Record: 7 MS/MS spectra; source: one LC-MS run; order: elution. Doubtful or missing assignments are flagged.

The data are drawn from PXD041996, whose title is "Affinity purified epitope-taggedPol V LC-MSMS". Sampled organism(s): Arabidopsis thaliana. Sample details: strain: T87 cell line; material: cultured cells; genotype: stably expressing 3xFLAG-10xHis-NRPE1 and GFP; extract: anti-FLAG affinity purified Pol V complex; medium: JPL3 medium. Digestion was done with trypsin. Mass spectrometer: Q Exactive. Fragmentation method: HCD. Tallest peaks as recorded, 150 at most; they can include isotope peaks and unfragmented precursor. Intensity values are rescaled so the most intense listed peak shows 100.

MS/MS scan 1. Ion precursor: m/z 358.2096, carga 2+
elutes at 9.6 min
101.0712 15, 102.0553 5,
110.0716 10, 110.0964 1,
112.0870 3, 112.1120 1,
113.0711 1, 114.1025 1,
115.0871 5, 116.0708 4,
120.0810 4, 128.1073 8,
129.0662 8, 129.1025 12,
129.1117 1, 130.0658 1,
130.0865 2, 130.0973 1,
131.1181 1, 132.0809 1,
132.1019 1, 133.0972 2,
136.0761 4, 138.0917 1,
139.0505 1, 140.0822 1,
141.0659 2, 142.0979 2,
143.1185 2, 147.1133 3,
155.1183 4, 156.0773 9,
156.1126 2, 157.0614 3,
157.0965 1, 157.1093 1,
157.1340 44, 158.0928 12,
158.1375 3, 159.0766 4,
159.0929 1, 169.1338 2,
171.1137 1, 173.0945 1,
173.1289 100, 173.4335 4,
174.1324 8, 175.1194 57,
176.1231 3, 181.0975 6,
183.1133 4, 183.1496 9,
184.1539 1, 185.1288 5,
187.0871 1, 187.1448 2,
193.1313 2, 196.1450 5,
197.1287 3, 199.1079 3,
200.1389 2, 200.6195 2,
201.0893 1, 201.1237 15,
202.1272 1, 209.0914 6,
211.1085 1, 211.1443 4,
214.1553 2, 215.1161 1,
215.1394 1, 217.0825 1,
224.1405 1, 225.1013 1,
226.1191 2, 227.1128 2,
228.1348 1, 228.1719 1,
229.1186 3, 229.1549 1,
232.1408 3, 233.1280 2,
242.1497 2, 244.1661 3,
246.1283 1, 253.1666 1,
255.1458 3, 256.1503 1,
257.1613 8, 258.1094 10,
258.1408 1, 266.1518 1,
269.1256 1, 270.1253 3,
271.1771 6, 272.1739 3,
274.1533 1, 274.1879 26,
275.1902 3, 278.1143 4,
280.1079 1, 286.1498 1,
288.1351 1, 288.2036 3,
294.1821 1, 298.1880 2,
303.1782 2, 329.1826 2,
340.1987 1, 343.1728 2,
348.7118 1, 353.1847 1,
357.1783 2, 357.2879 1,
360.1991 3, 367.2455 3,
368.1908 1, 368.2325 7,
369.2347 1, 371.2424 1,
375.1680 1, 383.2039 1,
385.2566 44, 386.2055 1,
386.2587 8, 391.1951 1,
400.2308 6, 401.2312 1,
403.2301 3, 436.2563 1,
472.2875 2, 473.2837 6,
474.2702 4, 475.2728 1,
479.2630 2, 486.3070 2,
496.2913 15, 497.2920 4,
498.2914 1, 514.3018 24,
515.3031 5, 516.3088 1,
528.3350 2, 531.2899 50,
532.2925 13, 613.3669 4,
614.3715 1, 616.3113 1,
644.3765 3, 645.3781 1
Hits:
#1 ALGAEVR (confident)
Termini: one end was not made by the enzyme
Fragment annotation: {"102.0553": "imm(E)", "112.0870": "imm(R-17)", "157.1093": "y(1)-18", "157.1340": "a(2)", "158.0928": "y(1)-17", "158.1375": "a(2) isotope", "175.1194": "y(1)", "176.1231": "y(1) isotope", "185.1288": "b(2)", "214.1553": "a(3)", "224.1405": "b(3)-18", "242.1497": "b(3)", "257.1613": "y(2)-17", "258.1094": "internal-GAE", "266.1518": "y(5)^2", "274.1879": "y(2)", "275.1902": "y(2) isotope", "357.1783": "internal-GAEV", "386.2055": "y(3)-17", "403.2301": "y(3)", "474.2702": "y(4)", "475.2728": "y(4) isotope", "531.2899": "y(5)", "532.2925": "y(5) isotope", "644.3765": "y(6)", "645.3781": "y(6) isotope"}

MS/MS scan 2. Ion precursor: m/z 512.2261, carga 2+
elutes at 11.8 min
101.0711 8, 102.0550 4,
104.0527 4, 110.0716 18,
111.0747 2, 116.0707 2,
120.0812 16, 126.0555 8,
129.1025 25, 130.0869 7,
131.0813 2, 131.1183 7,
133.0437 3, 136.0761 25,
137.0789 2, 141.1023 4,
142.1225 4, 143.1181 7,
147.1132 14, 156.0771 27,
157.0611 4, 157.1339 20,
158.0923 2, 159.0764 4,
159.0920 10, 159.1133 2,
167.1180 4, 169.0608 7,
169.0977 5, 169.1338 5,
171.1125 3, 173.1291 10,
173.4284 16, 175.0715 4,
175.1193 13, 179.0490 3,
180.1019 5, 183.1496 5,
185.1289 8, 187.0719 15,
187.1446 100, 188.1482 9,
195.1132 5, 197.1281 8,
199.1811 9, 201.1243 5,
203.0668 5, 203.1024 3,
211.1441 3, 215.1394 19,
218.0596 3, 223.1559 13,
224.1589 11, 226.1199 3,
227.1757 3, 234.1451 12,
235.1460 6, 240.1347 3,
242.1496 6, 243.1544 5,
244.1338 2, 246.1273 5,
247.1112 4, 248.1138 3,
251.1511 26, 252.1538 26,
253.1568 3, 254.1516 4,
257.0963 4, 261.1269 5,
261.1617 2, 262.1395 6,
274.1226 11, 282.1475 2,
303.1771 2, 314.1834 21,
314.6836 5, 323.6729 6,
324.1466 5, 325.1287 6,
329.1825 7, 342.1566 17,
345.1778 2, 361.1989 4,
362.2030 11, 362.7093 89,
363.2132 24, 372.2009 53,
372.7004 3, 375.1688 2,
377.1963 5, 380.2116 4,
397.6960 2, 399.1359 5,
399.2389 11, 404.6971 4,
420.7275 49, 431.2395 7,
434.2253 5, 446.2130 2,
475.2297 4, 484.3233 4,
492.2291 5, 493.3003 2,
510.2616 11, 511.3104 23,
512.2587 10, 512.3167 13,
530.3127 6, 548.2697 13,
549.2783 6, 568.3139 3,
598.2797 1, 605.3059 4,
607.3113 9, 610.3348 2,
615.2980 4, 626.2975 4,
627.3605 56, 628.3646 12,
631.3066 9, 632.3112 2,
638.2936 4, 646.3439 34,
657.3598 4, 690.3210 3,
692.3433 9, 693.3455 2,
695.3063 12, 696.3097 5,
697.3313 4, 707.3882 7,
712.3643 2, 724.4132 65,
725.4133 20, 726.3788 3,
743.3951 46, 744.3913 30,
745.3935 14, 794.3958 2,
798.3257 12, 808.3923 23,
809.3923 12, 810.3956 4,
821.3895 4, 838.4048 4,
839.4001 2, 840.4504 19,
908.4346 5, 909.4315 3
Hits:
#1 SDESIDMAR (likely)
Fragment annotation: {"102.0550": "imm(E)", "104.0527": "imm(M)", "158.0923": "y(1)-17", "175.0715": "a(2)", "175.1193": "y(1)", "203.0668": "b(2)", "377.1963": "y(3)", "492.2291": "y(4)", "605.3059": "y(5)", "692.3433": "y(6)", "693.3455": "y(6) isotope", "821.3895": "y(7)"}

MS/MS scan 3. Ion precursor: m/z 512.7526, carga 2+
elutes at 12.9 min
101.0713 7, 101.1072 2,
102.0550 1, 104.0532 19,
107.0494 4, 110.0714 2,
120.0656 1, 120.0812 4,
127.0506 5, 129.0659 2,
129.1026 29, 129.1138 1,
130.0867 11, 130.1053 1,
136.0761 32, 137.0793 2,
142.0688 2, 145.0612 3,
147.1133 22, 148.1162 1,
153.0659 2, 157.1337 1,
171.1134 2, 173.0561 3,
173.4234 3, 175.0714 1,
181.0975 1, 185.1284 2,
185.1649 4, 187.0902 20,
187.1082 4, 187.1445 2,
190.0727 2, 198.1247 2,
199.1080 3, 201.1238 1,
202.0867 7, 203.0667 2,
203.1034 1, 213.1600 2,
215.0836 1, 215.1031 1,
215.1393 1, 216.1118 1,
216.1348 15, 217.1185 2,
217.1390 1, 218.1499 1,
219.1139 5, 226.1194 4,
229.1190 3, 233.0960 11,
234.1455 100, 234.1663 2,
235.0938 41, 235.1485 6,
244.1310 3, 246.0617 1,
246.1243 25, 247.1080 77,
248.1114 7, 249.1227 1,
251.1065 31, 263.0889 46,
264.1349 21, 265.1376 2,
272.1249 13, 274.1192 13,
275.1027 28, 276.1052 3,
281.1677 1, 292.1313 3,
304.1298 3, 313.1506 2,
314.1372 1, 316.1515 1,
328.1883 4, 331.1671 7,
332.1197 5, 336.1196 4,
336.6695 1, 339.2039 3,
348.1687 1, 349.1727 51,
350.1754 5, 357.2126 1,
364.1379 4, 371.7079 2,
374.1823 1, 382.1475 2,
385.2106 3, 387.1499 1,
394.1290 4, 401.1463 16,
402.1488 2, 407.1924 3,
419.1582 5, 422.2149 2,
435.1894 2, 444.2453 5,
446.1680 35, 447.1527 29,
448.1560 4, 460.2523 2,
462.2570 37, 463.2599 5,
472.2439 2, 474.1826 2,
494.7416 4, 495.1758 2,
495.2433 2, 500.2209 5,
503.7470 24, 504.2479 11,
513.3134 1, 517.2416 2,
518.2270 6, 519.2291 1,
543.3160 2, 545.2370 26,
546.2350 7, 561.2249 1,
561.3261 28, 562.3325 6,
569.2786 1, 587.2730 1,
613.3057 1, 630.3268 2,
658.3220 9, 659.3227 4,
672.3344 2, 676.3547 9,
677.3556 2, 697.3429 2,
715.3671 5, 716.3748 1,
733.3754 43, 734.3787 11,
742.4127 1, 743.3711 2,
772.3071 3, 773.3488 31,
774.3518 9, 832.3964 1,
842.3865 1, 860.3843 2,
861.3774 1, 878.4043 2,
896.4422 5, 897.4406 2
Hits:
#1 QYGDVIDSK (confident)
Termini: one end was not made by the enzyme
Fragment annotation: {"101.0713": "a(1)", "101.1072": "imm(K)", "129.1026": "y(1)-18", "130.0867": "y(1)-17", "130.1053": "y(1)-18 isotope", "136.0761": "imm(Y)", "137.0793": "imm(Y) isotope", "145.0612": "internal-GD-28", "147.1133": "y(1)", "148.1162": "y(1) isotope", "173.0561": "internal-GD", "175.0714": "internal-DS-28", "185.1649": "internal-VI-28", "187.1082": "internal-DV-28", "201.1238": "internal-ID-28", "203.0667": "internal-DS", "213.1600": "internal-VI", "215.1031": "internal-DV", "216.1348": "y(2)-18", "217.1185": "y(2)-17", "217.1390": "y(2)-18 isotope", "229.1190": "internal-ID", "234.1455": "y(2)", "235.1485": "y(2) isotope", "264.1349": "a(2)", "265.1376": "a(2) isotope", "272.1249": "internal-GDV", "274.1192": "b(2)-18", "275.1027": "b(2)-17", "276.1052": "b(2)-17 isotope", "281.1677": "y(5)^2", "292.1313": "b(2)", "316.1515": "internal-IDS", "328.1883": "internal-DVI", "336.1196": "internal-YGD", "349.1727": "y(3)", "350.1754": "y(3) isotope", "385.2106": "internal-GDVI", "435.1894": "internal-YGDV", "444.2453": "y(4)-18", "446.1680": "b(4)-18", "447.1527": "b(4)-17", "448.1560": "b(4)-17 isotope", "462.2570": "y(4)", "463.2599": "y(4) isotope", "503.7470": "parent-18^2", "504.2479": "parent-18^2 isotope", "543.3160": "y(5)-18", "545.2370": "b(5)-18", "546.2350": "b(5)-18 isotope", "561.3261": "y(5)", "562.3325": "y(5) isotope", "658.3220": "b(6)-18", "659.3227": "b(6)-18 isotope", "676.3547": "y(6)", "677.3556": "y(6) isotope", "715.3671": "y(7)-18", "716.3748": "y(7)-18 isotope", "733.3754": "y(7)", "734.3787": "y(7) isotope", "773.3488": "b(7)-18", "774.3518": "b(7)-18 isotope", "860.3843": "b(8)-18", "896.4422": "y(8)", "897.4406": "y(8) isotope"}

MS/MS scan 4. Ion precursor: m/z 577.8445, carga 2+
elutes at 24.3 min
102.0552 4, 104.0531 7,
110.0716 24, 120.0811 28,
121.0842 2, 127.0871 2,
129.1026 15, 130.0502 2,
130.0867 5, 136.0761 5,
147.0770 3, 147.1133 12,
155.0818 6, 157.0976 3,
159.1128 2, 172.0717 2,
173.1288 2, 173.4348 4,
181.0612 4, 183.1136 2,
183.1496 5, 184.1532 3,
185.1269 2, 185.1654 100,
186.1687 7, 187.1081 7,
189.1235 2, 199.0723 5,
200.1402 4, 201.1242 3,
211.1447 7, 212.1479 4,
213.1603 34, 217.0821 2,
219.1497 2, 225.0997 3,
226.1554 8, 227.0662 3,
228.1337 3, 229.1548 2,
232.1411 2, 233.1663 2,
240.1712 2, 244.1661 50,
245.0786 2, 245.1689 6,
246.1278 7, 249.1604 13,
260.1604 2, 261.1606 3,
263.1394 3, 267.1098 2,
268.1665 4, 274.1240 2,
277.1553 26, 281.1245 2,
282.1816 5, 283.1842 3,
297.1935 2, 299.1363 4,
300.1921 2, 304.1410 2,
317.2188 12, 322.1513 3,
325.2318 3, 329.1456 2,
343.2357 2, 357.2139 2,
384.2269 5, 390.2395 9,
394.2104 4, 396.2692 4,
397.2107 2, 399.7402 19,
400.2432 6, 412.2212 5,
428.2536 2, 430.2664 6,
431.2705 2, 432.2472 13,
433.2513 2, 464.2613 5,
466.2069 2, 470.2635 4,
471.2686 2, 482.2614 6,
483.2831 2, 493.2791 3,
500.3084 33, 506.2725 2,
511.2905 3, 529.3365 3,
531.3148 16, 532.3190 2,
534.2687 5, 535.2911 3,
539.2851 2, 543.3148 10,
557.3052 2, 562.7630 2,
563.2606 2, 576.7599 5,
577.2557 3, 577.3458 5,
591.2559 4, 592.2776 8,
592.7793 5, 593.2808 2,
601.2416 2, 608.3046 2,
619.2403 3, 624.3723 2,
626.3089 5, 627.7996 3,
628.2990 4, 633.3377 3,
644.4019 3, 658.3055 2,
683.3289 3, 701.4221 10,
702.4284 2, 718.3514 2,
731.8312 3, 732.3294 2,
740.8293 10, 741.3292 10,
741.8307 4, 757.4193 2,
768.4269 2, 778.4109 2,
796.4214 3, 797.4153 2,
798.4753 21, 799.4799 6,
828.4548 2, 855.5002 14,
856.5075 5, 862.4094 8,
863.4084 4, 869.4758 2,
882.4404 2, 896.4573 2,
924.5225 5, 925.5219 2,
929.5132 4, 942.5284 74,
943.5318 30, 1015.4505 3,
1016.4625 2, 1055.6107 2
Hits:
#1 VISGPGIVDGLK (confident)
Termini: one end was not made by the enzyme
Fragment annotation: {"127.0871": "internal-GP-28", "129.1026": "y(1)-18", "130.0867": "y(1)-17", "147.1133": "y(1)", "155.0818": "internal-GP", "173.1288": "internal-IS-28", "183.1136": "internal-IS-18", "185.1654": "a(2)", "186.1687": "a(2) isotope", "201.1242": "internal-IS", "213.1603": "b(2)", "268.1665": "internal-PGI", "282.1816": "b(3)-18", "299.1363": "internal-SGPG", "300.1921": "b(3)", "317.2188": "y(3)", "357.2139": "b(4)", "399.7402": "y(8)^2", "400.2432": "y(8)^2 isotope", "428.2536": "y(9)^2", "432.2472": "y(4)", "433.2513": "y(4) isotope", "482.2614": "internal-PGIVD", "493.2791": "b(6)-18", "511.2905": "b(6)", "531.3148": "y(5)", "532.3190": "y(5) isotope", "539.2851": "internal-PGIVDG", "624.3723": "b(7)", "644.4019": "y(6)", "701.4221": "y(7)", "702.4284": "y(7) isotope", "798.4753": "y(8)", "799.4799": "y(8) isotope", "855.5002": "y(9)", "856.5075": "y(9) isotope", "924.5225": "y(10)-18", "925.5219": "y(10)-18 isotope", "942.5284": "y(10)", "943.5318": "y(10) isotope", "1055.6107": "y(11)"}

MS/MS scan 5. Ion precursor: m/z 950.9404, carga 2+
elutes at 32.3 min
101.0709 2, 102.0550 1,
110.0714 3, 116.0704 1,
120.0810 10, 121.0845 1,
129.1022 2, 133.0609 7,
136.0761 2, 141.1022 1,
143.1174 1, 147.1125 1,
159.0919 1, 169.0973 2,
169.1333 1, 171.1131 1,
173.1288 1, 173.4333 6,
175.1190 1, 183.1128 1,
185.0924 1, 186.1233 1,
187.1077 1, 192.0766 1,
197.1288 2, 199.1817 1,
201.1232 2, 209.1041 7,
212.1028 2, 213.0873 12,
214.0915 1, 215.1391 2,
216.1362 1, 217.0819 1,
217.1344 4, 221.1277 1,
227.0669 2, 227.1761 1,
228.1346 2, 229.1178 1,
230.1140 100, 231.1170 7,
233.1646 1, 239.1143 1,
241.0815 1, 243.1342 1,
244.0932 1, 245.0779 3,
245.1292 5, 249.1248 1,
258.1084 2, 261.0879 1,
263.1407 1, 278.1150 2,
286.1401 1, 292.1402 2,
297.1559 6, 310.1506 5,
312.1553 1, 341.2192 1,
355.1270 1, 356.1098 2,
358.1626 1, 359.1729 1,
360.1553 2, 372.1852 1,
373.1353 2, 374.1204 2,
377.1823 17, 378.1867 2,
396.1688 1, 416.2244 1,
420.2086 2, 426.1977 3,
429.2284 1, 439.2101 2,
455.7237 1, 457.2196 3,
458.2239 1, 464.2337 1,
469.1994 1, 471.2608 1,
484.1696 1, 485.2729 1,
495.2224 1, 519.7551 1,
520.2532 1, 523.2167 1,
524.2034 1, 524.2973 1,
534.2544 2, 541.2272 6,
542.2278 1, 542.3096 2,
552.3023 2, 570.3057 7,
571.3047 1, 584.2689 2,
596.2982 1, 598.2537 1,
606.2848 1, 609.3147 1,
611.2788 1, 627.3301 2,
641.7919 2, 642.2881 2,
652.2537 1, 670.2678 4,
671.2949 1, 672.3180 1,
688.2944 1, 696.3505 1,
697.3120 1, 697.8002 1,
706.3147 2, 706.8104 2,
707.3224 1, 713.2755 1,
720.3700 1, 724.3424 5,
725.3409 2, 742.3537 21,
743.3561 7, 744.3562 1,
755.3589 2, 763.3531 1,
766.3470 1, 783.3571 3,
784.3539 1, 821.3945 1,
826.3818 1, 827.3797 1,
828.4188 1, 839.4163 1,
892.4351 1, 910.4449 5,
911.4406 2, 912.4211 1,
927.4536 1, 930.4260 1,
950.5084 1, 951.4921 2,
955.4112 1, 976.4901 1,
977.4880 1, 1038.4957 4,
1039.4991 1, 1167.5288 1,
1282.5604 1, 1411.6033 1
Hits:
#1 AHTFLGDPAQEDEIFPN (confident)
Termini: one end was not made by the enzyme
Fragment annotation: {"101.0709": "imm(Q)", "102.0550": "imm(E)", "110.0714": "imm(H)", "120.0810": "imm(F)", "121.0845": "imm(F) isotope", "133.0609": "y(1)", "141.1022": "internal-PA-28", "143.1174": "internal-LG-28", "169.0973": "internal-PA", "171.1131": "internal-LG", "209.1041": "b(2)", "212.1028": "y(2)-18", "213.0873": "y(2)-17", "214.0915": "y(2)-17 isotope", "215.1391": "internal-EI-28", "217.0819": "internal-ED-28", "217.1344": "internal-FP-28", "221.1277": "internal-TF-28", "227.0669": "internal-ED-18", "230.1140": "y(2)", "231.1170": "y(2) isotope", "239.1143": "internal-HT", "243.1342": "internal-EI", "245.0779": "internal-ED", "245.1292": "internal-FP", "249.1248": "internal-TF", "258.1084": "internal-QE", "286.1401": "internal-LGD", "292.1402": "b(3)-18", "297.1559": "internal-PAQ", "310.1506": "b(3)", "355.1270": "internal-QED-18", "356.1098": "internal-EDE-18", "358.1626": "internal-DEI", "359.1729": "y(3)-18", "360.1553": "y(3)-17", "373.1353": "internal-QED", "374.1204": "internal-EDE", "377.1823": "y(3)", "378.1867": "y(3) isotope", "420.2086": "b(8)^2", "426.1977": "internal-PAQE", "429.2284": "a(4)", "439.2101": "b(4)-18", "455.7237": "b(9)^2", "457.2196": "b(4)", "458.2239": "b(4) isotope", "519.7551": "b(10)^2", "520.2532": "b(10)^2 isotope", "541.2272": "internal-PAQED", "542.2278": "internal-PAQED isotope", "542.3096": "a(5)", "552.3023": "b(5)-18", "570.3057": "b(5)", "571.3047": "b(5) isotope", "584.2689": "b(11)^2", "609.3147": "b(6)-18", "627.3301": "b(6)", "641.7919": "b(12)^2", "642.2881": "b(12)^2 isotope", "670.2678": "internal-PAQEDE", "697.3120": "b(13)-18^2", "697.8002": "b(13)-17^2", "706.3147": "b(13)^2", "706.8104": "b(13)^2 isotope", "724.3424": "b(7)-18", "725.3409": "b(7)-18 isotope", "742.3537": "b(7)", "743.3561": "b(7) isotope", "744.3562": "b(7) 2nd isotope", "821.3945": "b(8)-18", "827.3797": "b(15)-18^2", "839.4163": "b(8)", "892.4351": "b(9)-18", "910.4449": "b(9)", "911.4406": "b(9) isotope", "1038.4957": "b(10)", "1039.4991": "b(10) isotope", "1167.5288": "b(11)", "1282.5604": "b(12)", "1411.6033": "b(13)"}

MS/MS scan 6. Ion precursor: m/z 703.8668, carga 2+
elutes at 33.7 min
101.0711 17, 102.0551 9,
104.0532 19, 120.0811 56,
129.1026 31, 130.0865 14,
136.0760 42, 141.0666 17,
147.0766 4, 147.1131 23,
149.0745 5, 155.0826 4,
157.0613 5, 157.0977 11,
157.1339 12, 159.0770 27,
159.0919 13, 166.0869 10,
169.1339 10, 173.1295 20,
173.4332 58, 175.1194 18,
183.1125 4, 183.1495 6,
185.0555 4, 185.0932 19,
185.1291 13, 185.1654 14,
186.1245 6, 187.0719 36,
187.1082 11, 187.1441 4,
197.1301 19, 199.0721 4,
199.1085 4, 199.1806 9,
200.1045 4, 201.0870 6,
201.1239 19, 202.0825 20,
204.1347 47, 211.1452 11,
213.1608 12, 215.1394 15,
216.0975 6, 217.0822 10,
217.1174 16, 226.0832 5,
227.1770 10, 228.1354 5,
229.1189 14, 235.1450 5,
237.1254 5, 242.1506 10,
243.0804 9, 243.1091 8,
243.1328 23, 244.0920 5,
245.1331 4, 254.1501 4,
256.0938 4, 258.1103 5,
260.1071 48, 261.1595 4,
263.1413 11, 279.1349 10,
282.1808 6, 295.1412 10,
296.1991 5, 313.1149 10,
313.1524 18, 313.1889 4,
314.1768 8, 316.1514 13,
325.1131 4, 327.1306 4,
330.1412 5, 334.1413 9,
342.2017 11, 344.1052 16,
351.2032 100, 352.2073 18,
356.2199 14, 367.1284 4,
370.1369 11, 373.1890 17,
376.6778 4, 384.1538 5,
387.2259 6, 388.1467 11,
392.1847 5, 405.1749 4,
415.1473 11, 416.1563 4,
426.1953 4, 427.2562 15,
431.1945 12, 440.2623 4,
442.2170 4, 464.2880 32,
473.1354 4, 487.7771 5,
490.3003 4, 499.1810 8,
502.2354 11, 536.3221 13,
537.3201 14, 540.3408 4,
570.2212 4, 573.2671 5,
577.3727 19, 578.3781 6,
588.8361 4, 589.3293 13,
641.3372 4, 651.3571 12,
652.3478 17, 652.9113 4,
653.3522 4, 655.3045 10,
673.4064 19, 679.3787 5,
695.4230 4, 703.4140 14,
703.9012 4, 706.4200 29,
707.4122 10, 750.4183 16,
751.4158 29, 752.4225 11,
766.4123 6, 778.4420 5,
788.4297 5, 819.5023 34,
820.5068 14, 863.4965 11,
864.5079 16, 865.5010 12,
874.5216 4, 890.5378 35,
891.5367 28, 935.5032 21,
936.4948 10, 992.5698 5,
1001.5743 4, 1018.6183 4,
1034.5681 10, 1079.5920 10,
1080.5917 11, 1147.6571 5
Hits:
#1 GESNQ[Deamidated]ALELIFGK (possible)
#2 GESNQALELIFGK picked at isotope +1 (unlikely)
#3 GESN[Deamidated]QALELIFGK (unlikely)
Fragment annotation (top candidate): {"102.0551": "imm(E)", "120.0811": "imm(F)", "129.1026": "y(1)-18", "130.0865": "y(1)-17", "147.1131": "y(1)", "159.0770": "a(2)", "186.1245": "y(2)-18", "187.0719": "b(2)", "187.1082": "y(2)-17", "204.1347": "y(2)", "256.0938": "b(3)-18", "351.2032": "y(3)", "352.2073": "y(3) isotope", "356.2199": "internal-LEL", "370.1369": "b(4)-18", "388.1467": "b(4)", "427.2562": "internal-ALEL", "464.2880": "y(4)", "499.1810": "b(5)-18", "570.2212": "b(6)-18", "577.3727": "y(5)", "578.3781": "y(5) isotope", "706.4200": "y(6)", "819.5023": "y(7)", "820.5068": "y(7) isotope", "890.5378": "y(8)", "891.5367": "y(8) isotope", "1001.5743": "y(9)-18"}

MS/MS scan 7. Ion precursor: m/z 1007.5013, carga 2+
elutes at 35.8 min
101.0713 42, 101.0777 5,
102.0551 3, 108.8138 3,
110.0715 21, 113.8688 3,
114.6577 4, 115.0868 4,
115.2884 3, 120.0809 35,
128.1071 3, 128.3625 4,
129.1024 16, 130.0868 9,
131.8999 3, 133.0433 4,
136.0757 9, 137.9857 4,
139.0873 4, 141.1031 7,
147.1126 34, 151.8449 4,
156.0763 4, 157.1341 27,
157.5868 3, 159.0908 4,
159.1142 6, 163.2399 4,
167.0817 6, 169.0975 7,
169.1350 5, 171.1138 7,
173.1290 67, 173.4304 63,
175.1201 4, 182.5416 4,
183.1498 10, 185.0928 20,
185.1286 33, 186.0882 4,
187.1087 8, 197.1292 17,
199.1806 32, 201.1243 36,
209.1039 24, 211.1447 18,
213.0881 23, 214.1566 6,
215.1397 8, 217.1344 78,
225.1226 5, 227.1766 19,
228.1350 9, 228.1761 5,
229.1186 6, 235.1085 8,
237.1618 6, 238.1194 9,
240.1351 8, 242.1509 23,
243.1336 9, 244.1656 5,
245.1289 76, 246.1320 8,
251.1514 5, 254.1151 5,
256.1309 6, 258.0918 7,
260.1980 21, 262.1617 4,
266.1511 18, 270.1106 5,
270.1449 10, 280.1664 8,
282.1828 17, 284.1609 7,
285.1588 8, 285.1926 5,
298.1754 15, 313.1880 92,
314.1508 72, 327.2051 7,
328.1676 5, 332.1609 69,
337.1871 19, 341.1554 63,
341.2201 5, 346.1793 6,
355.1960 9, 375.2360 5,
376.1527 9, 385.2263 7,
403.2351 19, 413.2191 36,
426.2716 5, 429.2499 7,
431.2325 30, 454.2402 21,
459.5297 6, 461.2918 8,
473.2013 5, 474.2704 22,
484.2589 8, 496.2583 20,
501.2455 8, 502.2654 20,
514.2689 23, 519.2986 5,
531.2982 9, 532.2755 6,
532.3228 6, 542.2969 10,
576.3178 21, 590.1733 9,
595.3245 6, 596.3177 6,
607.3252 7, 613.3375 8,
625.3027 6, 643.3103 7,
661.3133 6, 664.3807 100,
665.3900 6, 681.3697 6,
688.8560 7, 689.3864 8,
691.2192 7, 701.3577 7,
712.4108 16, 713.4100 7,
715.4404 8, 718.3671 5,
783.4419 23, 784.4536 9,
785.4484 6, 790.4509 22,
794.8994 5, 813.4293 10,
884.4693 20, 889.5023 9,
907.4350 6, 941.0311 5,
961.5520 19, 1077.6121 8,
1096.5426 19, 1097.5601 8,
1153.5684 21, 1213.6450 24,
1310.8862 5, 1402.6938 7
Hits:
#1 SLPFSVTEGPDGYPLIHAN (confident)
Termini: one end was not made by the enzyme
Fragment annotation: {"102.0551": "imm(E)", "110.0715": "imm(H)", "120.0809": "imm(F)", "136.0757": "imm(Y)", "173.1290": "a(2)", "186.0882": "y(2)-18", "201.1243": "b(2)", "270.1106": "internal-GPD", "280.1664": "b(3)-18", "298.1754": "b(3)", "314.1508": "internal-PFS-18", "332.1609": "internal-PFS", "341.1554": "y(3)", "454.2402": "y(4)", "514.2689": "b(5)-18", "532.2755": "b(5)", "532.3228": "internal-PLIHA", "613.3375": "b(6)-18", "643.3103": "internal-PDGYPL", "664.3807": "y(6)", "665.3900": "y(6) isotope", "884.4693": "y(8)", "907.4350": "y(17)^2", "1096.5426": "y(10)", "1153.5684": "y(11)"}